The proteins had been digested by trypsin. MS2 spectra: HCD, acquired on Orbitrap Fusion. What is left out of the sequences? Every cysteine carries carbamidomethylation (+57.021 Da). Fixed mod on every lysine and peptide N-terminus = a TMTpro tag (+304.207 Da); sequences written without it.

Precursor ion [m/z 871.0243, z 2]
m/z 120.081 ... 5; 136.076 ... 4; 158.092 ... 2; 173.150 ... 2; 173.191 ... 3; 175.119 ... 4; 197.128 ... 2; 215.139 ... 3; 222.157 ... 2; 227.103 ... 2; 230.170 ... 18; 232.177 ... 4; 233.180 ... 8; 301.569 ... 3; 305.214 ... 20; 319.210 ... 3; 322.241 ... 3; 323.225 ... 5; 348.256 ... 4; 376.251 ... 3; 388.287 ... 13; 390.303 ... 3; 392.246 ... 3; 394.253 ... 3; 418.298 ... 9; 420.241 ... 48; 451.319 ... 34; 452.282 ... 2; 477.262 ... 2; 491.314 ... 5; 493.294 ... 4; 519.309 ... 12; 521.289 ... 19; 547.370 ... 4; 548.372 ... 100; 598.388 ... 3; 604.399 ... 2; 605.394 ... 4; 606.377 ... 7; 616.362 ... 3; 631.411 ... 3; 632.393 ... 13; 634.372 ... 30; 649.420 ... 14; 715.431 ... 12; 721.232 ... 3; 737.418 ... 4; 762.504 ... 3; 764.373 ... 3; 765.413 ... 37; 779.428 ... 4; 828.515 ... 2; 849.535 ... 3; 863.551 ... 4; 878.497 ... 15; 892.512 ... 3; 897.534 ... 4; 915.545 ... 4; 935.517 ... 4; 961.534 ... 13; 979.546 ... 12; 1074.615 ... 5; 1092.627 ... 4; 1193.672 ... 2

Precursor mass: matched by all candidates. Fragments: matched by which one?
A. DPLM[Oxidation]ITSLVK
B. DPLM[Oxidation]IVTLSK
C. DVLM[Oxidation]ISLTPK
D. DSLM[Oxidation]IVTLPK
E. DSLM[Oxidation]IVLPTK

It's C: DVLM[Oxidation]ISLTPK. Matched b and y ions: 2 for A, 2 for B, 13 for C, 6 for D and 6 for E.

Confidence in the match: 99%
Identified fragments: y1 +K (451.319) | y2 +P (548.372) | y3 +T (649.420) | y4 +L (762.504) | y5 +S (849.535) | b1 +D (420.241) | b2 +V (519.309) | b3 +L (632.393) | b4 +M[Oxidation] (779.428) | b5 +I (892.512) | b6 +S (979.546) | b7 +L (1092.627) | b8 +T (1193.672) | y3-H2O (631.411) | b4-CH4SO (715.431) | b5-CH4SO (828.515) | b6-CH4SO (915.545) | b6-H2O (961.534) | b7-H2O (1074.615) | a1 (392.246) | a2 (491.314) | a3 (604.399) | internal LT-H2O (197.128) | internal LT (215.139) | intact tag (305.214)